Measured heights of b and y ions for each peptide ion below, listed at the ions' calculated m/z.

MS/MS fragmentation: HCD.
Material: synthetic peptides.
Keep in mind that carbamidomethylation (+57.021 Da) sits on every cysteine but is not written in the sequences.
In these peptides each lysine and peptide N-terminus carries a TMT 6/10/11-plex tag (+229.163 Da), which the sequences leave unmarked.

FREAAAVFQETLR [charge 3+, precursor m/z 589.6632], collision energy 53
175.119 999 y1
195.129 40 y3^2
267.173 230 b2^2
288.203 140 y2
331.695 220 b3^2
367.213 160 b4^2
377.239 260 b1
389.251 350 y3
402.732 220 b5^2
438.250 350 b6^2
487.785 160 b7^2
518.293 80 y4
533.340 50 b2
561.319 40 b8^2
625.348 10 b9^2
646.352 330 y5
662.382 40 b3
733.419 60 b4
793.420 70 y6
804.457 120 b5
875.494 130 b6
892.489 10 y7
963.526 20 y8
974.562 40 b7
1034.563 10 y9

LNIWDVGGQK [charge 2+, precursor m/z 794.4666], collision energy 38
343.254 549 b1
376.276 420 y1
457.297 999 b2
504.334 110 y2
561.356 220 y3
570.381 480 b3
618.377 669 y4
717.446 699 y5
756.461 190 b4
832.473 360 y6
871.488 829 b5
970.556 160 b6
1018.552 400 y7
1027.577 80 b7
1084.599 40 b8
1131.636 90 y8
1212.657 60 b9
1245.679 150 y9

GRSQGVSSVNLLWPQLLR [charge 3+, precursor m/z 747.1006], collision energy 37
175.119 156 y1
222.150 12 b2^2
288.203 24 y2
313.703 60 y5^2
329.695 12 b4^2
358.206 24 b5^2
401.287 36 y3
406.742 12 y6^2
407.740 36 b6^2
451.256 48 b7^2
494.772 217 b8^2
529.346 36 y4
544.307 180 b9^2
601.328 999 b10^2
626.398 662 y5
657.870 554 b11^2
658.383 277 b4
714.412 325 b12^2
715.405 60 b5
807.452 84 b13^2
812.478 397 y6
814.473 36 b6
901.505 12 b7
925.562 253 y7
988.537 48 b8
1033.091 12 b17^2
1038.646 72 y8
1087.606 12 b9
1152.689 120 y9
1201.649 60 b10
1251.757 12 y10
1314.733 24 b11
1338.789 12 y11
1425.821 12 y12
1427.817 36 b12

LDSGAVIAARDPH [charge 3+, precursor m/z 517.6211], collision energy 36
156.077 320 y1
253.130 390 y2
343.254 30 b1
458.281 70 b2
524.258 10 y4
545.313 20 b3
592.353 90 b10^2
595.295 70 y5
602.335 160 b4
649.867 999 b11^2
666.332 240 y6
673.372 400 b5
698.393 30 b12^2
772.440 220 b6
779.416 130 y7
878.484 10 y8
885.524 30 b7

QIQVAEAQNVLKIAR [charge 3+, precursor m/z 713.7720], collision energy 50
175.119 330 y1
246.156 80 y2
358.229 999 b1
359.240 160 y3
415.295 10 y5^2
471.313 500 b2
599.371 869 b3
698.440 340 b4
716.498 50 y4
769.477 190 b5
829.582 60 y5
898.520 160 b6
928.651 30 y6
969.557 50 b7
1042.693 40 y7
1097.615 20 b8
1170.752 20 y8
1211.658 10 b9
1241.789 40 y9
1370.832 20 y10
1441.869 40 y11
1540.937 10 y12